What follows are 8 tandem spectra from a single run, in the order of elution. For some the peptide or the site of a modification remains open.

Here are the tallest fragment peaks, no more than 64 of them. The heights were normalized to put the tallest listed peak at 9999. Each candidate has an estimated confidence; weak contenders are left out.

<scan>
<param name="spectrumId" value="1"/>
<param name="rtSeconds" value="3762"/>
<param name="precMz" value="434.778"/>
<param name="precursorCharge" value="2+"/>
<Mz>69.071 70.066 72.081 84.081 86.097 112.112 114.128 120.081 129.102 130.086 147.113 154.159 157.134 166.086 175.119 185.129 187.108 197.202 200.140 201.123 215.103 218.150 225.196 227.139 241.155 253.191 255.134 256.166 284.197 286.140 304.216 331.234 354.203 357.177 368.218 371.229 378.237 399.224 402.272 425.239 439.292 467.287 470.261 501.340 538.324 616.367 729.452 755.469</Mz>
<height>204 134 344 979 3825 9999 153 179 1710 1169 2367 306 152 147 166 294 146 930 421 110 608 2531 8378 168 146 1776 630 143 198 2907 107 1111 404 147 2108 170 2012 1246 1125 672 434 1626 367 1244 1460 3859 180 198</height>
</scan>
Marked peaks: 147.113 = y1 +K, 218.150 = y2 +A, 331.234 = y3 +L, 402.272 = y4 +A, 501.340 = y5 +V, 616.367 = y6 +D, 729.452 = y7 +L, 253.191 = b2 +[+26.0157]-IL, 368.218 = b3 +D, 467.287 = b4 +V, 538.324 = b5 +A, 129.102 = y1-H2O, 130.086 = y1-NH3, 200.140 = y2-H2O, 201.123 = y2-NH3, 112.112 = a1, 225.196 = a2, 439.292 = a4, 157.134 = internal-AL-CO, 185.129 = internal-AL, 187.108 = internal-DV-CO, 215.103 = internal-DV, 256.166 = internal-ALA, 284.197 = internal-VAL, 286.140 = internal-DVA, 399.224 = internal-LDVA, 72.081 = immonium V, 84.081 = immonium K-NH3, 86.097 = immonium L/I
Leading candidate: [+26.0157]-ILDVALAK 90%

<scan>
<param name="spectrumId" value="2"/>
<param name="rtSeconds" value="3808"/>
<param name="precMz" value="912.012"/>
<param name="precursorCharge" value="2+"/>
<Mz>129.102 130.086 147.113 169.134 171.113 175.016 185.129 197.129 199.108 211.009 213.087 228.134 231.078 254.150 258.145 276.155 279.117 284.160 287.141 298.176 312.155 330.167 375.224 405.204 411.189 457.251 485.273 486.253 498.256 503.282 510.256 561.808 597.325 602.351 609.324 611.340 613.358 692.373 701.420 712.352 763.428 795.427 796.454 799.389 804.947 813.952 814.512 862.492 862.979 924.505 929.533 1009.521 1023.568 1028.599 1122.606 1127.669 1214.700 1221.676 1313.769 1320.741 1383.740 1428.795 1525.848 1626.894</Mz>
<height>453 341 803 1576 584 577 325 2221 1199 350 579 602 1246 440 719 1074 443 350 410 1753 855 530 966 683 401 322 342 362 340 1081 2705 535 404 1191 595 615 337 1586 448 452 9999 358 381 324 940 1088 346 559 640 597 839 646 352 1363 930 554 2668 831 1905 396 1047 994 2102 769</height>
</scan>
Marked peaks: 147.113 = y1 +K, 276.155 = y2 +E, 375.224 = y3 +V, 503.282 = y4 +Q, 602.351 = y5 +V, 701.420 = y6 +V, 929.533 = y8 +DL, 1028.599 = y9 +V, 1127.669 = y10 +V, 1214.700 = y11 +S, 1313.769 = y12 +V, 1428.795 = y13 +N[+0.9840], 1525.848 = y14 +P, 763.428 = y14^2, 1626.894 = y15 +T, 813.952 = y15^2, 197.129 = b2 +VP, 298.176 = b3 +T, 510.256 = b5 +PN[+0.9840], 609.324 = b6 +V, 795.427 = b8 +SV, 1009.521 = b10 +VD, 1122.606 = b11 +L, 1221.676 = b12 +V, 1320.741 = b13 +V, 129.102 = y1-H2O, 130.086 = y1-NH3, 258.145 = y2-H2O, 485.273 = y4-H2O, 486.253 = y4-NH3, 804.947 = y15-H2O^2, 169.134 = a2, 171.113 = internal-PT-CO, 199.108 = internal-PT, 213.087 = internal-PN[+0.9840], 228.134 = internal-VQ, 312.155 = internal-PN[+0.9840]V, 411.189 = internal-PTPN[+0.9840], 498.256 = internal-PN[+0.9840]VSV, 597.325 = internal-PN[+0.9840]VSVV
Leading candidate: VPTPN[+0.9840]VSVVDLVVQVEK 99%

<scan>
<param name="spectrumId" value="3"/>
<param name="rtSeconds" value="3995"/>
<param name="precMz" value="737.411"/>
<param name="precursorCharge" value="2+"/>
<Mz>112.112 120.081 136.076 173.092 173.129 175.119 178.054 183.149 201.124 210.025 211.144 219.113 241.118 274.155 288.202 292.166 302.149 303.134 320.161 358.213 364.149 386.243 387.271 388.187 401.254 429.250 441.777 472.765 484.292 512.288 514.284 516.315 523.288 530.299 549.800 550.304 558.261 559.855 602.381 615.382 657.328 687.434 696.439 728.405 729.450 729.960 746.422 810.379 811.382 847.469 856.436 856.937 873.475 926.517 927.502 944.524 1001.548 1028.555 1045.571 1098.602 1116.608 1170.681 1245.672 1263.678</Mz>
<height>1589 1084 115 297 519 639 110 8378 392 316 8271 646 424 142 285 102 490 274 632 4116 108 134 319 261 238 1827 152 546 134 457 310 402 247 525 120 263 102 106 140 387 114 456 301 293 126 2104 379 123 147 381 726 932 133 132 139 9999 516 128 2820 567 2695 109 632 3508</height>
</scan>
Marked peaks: 175.119 = y1 +R, 288.202 = y2 +L, 387.271 = y3 +V, 516.315 = y4 +E, 615.382 = y5 +V, 746.422 = y6 +M, 847.469 = y7 +T, 944.524 = y8 +P, 472.765 = y8^2, 1045.571 = y9 +T, 523.288 = y9^2, 1116.608 = y10 +A, 1263.678 = y11 +F, 211.144 = b2 +[+26.0157]-AL, 358.213 = b3 +F, 429.250 = b4 +A, 530.299 = b5 +T, 926.517 = y8-H2O, 927.502 = y8-NH3, 514.284 = y9-H2O^2, 1098.602 = y10-H2O, 549.800 = y10-H2O^2, 1245.672 = y11-H2O, 512.288 = b5-H2O, 183.149 = a2, 401.254 = a4, 173.092 = internal-AT, 219.113 = internal-FA, 302.149 = internal-FAT-H2O, 320.161 = internal-FAT, 558.261 = internal-PTMVE, 657.328 = internal-PTMVEV, 120.081 = immonium F
Leading candidate: [+26.0157]-ALFATPTMVEVLR 85%

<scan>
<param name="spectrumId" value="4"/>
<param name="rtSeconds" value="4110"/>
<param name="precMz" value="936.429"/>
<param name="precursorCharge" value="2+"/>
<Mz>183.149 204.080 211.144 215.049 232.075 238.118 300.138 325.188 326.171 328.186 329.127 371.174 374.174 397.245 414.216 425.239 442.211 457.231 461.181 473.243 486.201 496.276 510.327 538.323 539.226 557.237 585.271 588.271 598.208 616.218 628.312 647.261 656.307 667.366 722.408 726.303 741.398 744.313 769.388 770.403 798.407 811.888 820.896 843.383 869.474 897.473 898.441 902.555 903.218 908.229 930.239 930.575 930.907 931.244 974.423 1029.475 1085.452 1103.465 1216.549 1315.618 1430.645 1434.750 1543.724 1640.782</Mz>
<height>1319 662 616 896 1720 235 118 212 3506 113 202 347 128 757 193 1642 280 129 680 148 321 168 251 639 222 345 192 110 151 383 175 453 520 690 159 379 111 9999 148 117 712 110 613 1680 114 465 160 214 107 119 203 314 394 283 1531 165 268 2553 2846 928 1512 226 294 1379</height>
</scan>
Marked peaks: 461.181 = y4, 647.261 = y5 +W, 744.313 = y6 +P, 843.383 = y7 +V, 974.423 = y8 +M, 1103.465 = y9 +E, 1216.549 = y10 +L, 1315.618 = y11 +V, 1430.645 = y12 +D, 1543.724 = y13 +L, 1640.782 = y14 +P, 820.896 = y14^2, 232.075 = b2 +AC[+57.0215], 329.127 = b3 +P, 442.211 = b4 +L, 557.237 = b5 +D, 656.307 = b6 +V, 769.388 = b7 +L, 898.441 = b8 +E, 1029.475 = b9 +M, 726.303 = y6-H2O, 1085.452 = y9-H2O, 811.888 = y14-H2O^2, 539.226 = b5-H2O, 204.080 = a2, 414.216 = a4, 628.312 = a6, 741.398 = a7, 183.149 = internal-PL-CO, 211.144 = internal-PL, 326.171 = internal-PLD, 328.186 = internal-LDV, 371.174 = internal-C[+57.0215]PL, 374.174 = internal-LEM, 425.239 = internal-PLDV, 457.231 = internal-DVLE, 473.243 = internal-VLEM, 486.201 = internal-C[+57.0215]PLD, 538.323 = internal-PLDVL, 598.208 = internal-PWD[-18.0106]GC[+57.0215], 667.366 = internal-PLDVLE
Leading candidate: AC[+57.0215]PLDVLEMVPWD[-18.0106]GC[+57.0215]K 90%

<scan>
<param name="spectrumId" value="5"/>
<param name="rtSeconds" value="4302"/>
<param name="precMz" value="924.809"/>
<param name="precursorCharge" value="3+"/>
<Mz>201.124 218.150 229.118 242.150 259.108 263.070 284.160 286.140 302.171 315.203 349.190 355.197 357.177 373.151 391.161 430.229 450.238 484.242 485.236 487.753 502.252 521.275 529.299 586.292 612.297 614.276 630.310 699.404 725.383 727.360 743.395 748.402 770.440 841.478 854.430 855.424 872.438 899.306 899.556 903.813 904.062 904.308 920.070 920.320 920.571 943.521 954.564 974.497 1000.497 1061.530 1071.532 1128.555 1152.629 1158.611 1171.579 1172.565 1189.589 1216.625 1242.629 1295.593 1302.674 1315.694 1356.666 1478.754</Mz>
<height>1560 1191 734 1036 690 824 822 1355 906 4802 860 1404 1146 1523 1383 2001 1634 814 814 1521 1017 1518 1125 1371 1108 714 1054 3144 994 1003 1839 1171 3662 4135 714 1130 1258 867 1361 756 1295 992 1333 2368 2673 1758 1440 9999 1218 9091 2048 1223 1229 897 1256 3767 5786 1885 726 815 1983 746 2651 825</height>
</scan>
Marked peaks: 218.150 = y2 +AK, 349.190 = y3 +M, 450.238 = y4 +T, 521.275 = y5 +A, 748.402 = y7 +NL, 974.497 = y9 +PE, 487.753 = y9^2, 1061.530 = y10 +S, 1189.589 = y11 +Q, 1302.674 = y12 +L, 201.124 = b2 +SL, 302.171 = b3 +T, 502.252 = b5 +AE, 630.310 = b6 +Q, 743.395 = b7 +L, 872.438 = b8 +E, 1000.497 = b9 +Q, 1071.532 = b10 +A, 1128.555 = b11 +G, 1356.666 = b13 +LD, 1171.579 = y11-H2O, 1172.565 = y11-NH3, 586.292 = y11-H2O^2, 284.160 = b3-H2O, 355.197 = b4-H2O, 484.242 = b5-H2O, 612.297 = b6-H2O, 725.383 = b7-H2O, 854.430 = b8-H2O, 229.118 = internal-LD, 242.150 = internal-QL, 286.140 = internal-GLD, 357.177 = internal-ENL
Leading candidate: SLTAEQLEQAGLDLLQSPENLATMAK with an M+1 precursor 99%

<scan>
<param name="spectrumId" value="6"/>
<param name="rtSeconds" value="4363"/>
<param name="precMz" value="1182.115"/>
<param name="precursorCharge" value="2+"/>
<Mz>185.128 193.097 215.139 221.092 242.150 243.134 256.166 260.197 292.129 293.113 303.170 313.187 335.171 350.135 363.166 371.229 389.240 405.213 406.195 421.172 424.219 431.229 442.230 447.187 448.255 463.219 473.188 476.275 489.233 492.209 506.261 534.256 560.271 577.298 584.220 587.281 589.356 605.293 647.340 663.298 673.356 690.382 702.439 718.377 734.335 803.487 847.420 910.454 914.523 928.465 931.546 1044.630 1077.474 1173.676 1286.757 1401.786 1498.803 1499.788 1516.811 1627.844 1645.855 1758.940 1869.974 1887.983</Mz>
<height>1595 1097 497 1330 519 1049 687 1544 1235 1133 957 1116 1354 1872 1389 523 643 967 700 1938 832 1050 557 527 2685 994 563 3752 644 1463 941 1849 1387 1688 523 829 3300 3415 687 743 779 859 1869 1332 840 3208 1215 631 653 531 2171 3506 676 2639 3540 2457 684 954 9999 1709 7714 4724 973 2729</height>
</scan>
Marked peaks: 260.197 = y2 +LK, 389.240 = y3 +E, 476.275 = y4 +S, 589.356 = y5 +L, 702.439 = y6 +L, 803.487 = y7 +T, 931.546 = y8 +Q, 1044.630 = y9 +L, 1173.676 = y10 +E, 1286.757 = y11 +L, 1401.786 = y12 +D, 1516.811 = y13 +N[+0.9840], 1645.855 = y14 +E, 1758.940 = y15 +L, 185.128 = b2 +LA, 256.166 = b3 +A, 313.187 = b4 +G, 605.293 = b6 +YE, 718.377 = b7 +L, 847.420 = b8 +E, 1077.474 = b10 +N[+0.9840]D, 371.229 = y3-H2O, 914.523 = y8-NH3, 1498.803 = y13-H2O, 1499.788 = y13-NH3, 1627.844 = y14-H2O, 587.281 = b6-H2O, 577.298 = a6, 690.382 = a7, 193.097 = internal-GY-CO, 215.139 = internal-TL, 221.092 = internal-GY, 242.150 = internal-LQ, 243.134 = internal-EL, 292.129 = internal-AGY, 293.113 = internal-YE, 350.135 = internal-GYE, 363.166 = internal-AAGY, 406.195 = internal-YEL, 421.172 = internal-AGYE, 463.219 = internal-GYEL, 473.188 = internal-LEN[+0.9840]D
Leading candidate: LAAGYELEN[+0.9840]DLELQTLLSELK 99%

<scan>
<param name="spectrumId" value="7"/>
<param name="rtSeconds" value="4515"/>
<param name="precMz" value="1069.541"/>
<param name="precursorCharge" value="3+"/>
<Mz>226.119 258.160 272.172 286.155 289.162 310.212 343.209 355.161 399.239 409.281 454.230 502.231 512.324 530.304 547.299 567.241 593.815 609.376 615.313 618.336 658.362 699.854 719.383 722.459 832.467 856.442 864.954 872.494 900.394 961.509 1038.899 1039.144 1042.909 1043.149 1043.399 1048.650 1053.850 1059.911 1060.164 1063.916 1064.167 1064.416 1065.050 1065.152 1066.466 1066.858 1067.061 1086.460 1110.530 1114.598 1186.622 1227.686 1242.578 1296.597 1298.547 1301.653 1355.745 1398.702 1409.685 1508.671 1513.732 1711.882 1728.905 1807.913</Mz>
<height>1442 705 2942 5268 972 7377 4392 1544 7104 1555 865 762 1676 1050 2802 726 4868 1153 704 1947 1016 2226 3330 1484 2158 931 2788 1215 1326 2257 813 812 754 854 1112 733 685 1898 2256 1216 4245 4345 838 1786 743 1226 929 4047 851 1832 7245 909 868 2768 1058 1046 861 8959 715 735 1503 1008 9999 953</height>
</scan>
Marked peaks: 272.172 = y2 +PR, 343.209 = y3 +A, 547.299 = y5 +GF, 618.336 = y6 +A, 719.383 = y7 +T, 832.467 = y8 +L, 961.509 = y9 +E, 1186.622 = y11 +PQ, 593.815 = y11^2, 1301.653 = y12 +D, 1398.702 = y13 +P, 699.854 = y13^2, 1513.732 = y14 +D, 1242.578 = y24^2, 286.155 = b2 +VW, 399.239 = b3 +L, 512.324 = b4 +L, 609.376 = b5 +P, 722.459 = b6 +L, 1807.913 = b17, 258.160 = a2, 226.119 = internal-PQ, 355.161 = internal-PQE, 454.230 = internal-PGDLA, 567.241 = internal-PDPQE
Leading candidate: VWLLPLPGDLATETDADPDPQELTAGFAPR with an M+1 precursor 99%

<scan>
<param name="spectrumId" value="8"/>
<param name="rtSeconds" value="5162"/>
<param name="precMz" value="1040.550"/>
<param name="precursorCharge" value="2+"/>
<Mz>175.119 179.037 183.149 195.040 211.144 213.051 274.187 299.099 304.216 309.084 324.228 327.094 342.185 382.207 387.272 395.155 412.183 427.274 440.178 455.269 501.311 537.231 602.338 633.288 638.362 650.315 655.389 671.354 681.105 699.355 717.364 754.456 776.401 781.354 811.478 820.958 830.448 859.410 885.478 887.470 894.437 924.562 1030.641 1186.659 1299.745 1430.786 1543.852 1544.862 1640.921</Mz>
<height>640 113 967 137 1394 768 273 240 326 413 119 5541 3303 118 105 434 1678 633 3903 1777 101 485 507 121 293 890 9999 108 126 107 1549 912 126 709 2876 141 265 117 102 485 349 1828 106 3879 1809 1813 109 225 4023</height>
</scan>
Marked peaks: 175.119 = y1 +R, 274.187 = y2 +V, 387.272 = y3 +I, 501.311 = y4 +N, 655.389 = y6 +PG, 754.456 = y7 +V, 811.478 = y8 +G, 924.562 = y9 +L, 1186.659 = y11 +FD, 1299.745 = y12 +I, 1430.786 = y13 +M, 1640.921 = y15 +PI, 820.958 = y15^2, 213.051 = b2 +DN[-17.0265], 327.094 = b3 +N, 440.178 = b4 +I, 537.231 = b5 +P, 650.315 = b6 +I, 781.354 = b7 +M, 894.437 = b8 +I, 638.362 = y6-NH3, 195.040 = b2-H2O, 309.084 = b3-H2O, 633.288 = b6-NH3, 299.099 = a3, 412.183 = a4, 183.149 = internal-IP-CO, 211.144 = internal-IP, 324.228 = internal-IPI, 342.185 = internal-PIM, 382.207 = internal-PGNI, 455.269 = internal-IPIM, 602.338 = internal-PIMIF, 717.364 = internal-PIMIFD
Leading candidate: DN[-17.0265]NIPIMIFDLGVPGNIVR 70%; DNN[-17.0265]IPIMIFDLGVPGNIVR 5%
The peaks do not settle the modification site.

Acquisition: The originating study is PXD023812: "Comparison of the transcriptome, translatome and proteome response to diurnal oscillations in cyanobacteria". The origin of the sample is Synechocystis sp. PCC 6803 substr. GT-I. The study asks why oscillating transcription under day-night cycles does not translate into oscillating protein levels in cyanobacteria. Synechocystis sp. PCC 6803 was grown in a turbidostat photobioreactor under an artificial sinusoidal day-night light regime and sampled at five diurnal time points in duplicate. The runs are the shotgun proteomics layer of a transcriptome, translatome and proteome comparison. The protease here was trypsin. Run on Q Exactive HF, fragmented with HCD.